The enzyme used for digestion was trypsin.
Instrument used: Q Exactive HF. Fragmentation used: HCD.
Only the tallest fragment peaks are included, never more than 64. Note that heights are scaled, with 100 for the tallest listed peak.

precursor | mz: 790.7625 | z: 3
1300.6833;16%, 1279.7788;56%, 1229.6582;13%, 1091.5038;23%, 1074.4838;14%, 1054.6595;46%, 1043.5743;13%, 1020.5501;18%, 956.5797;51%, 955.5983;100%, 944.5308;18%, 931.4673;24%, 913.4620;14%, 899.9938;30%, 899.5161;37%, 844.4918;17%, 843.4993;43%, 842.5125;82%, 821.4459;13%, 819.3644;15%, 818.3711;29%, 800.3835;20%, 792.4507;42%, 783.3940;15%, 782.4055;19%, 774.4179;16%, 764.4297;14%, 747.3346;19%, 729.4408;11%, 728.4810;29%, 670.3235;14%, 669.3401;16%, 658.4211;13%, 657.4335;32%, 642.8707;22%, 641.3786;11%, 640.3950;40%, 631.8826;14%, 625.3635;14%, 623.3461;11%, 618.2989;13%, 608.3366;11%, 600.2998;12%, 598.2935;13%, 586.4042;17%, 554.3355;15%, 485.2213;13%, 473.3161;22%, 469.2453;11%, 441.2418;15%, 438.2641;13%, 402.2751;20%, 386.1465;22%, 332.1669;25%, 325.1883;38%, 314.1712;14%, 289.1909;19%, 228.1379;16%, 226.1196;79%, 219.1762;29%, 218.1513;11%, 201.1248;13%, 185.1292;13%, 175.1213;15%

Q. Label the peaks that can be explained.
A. 218.1513 (y(2)), 289.1909 (y(3)), 402.2751 (y(4)), 473.3161 (y(5)), 586.4042 (y(6)), 657.4335 (y(7)), 728.4810 (y(8)), 842.5125 (y(9)), 955.5983 (y(10)), 1054.6595 (y(11)), 1279.7788 (y(13)), 640.3950 (y(13)^2+), 618.2989 (b(6)), 747.3346 (b(7)), 818.3711 (b(8)), 931.4673 (b(9)), 1091.5038 (b(10)), 201.1248 (y(2)-NH3), 631.8826 (y(13)-NH3^2+), 913.4620 (b(9)-H2O), 1074.4838 (b(10)-NH3), 314.1712 (internal LEA), 325.1883 (internal PQV), 485.2213 (internal C[Carbamidomethyl]PQV)

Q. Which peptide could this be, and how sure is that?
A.
1) MSASQLEALC[Carbamidomethyl]PQVINAALALAAK	99%

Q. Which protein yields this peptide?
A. Catenin alpha-1 (CTNNA1, P35221), residues 452 to 474.